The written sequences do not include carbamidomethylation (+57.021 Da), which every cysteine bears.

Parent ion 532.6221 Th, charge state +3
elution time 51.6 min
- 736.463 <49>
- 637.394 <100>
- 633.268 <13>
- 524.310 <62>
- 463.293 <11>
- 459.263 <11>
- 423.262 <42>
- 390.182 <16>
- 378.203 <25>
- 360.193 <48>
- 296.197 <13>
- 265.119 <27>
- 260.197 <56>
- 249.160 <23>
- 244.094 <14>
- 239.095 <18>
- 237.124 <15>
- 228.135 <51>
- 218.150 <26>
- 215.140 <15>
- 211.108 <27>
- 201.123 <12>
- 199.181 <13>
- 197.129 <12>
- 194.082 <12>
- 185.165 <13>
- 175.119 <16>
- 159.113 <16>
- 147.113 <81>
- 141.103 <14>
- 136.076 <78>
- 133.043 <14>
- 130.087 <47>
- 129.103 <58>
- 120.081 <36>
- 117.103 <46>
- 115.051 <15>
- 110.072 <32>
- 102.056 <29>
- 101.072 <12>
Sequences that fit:
* VQK[GG]M[Oxidation]NEVLTYIK, 99%
Chemical formula: C70H118N18O22S; Precursor mass error: +3.5 ppm; Bond coverage: 7 of 11; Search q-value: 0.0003; Protein: ATP-binding cassette sub-family C member 5 (ABCC5, O15440); Protein positions: 355-366; Taxon: Homo sapiens; Precursor neutral mass: 1594.844 Da; Residues the ladder does not order: V1-Q2, K3-E6
Interpreted peaks: [(101.072, "immonium Q"), (102.056, "immonium E"), (129.103, "y1-H2O"), (130.087, "y1-NH3"), (136.076, "immonium Y"), (147.113, "y1"), (197.129, "int. LT-H2O"), (211.108, "b2-NH3"), (215.140, "int. LT"), (228.135, "b2"), (237.124, "int. TY-CO"), (244.094, "int. NE"), (260.197, "y2"), (265.119, "int. TY"), (360.193, "int. LTY-H2O"), (378.203, "int. LTY"), (390.182, "int. K[GG]M[Oxidation]"), (423.262, "y3"), (524.310, "y4"), (633.268, "int. K[GG]M[Oxidation]NE"), (637.394, "y5"), (736.463, "y6")]

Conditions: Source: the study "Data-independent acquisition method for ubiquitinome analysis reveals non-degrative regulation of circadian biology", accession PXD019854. The sample under study is from Homo sapiens. Recorded for this sample: strain: U2OS; material: cells; treatment: MG132 (proteasome inhibitor); dose: 10 µM; time: 4 h; medium: DMEM with 10% fetal bovine serum; extract: diGly (K-ε-GG) antibody enrichment; fraction: pool P2. Proteolysis: trypsin. Acquisition: HCD on Q Exactive.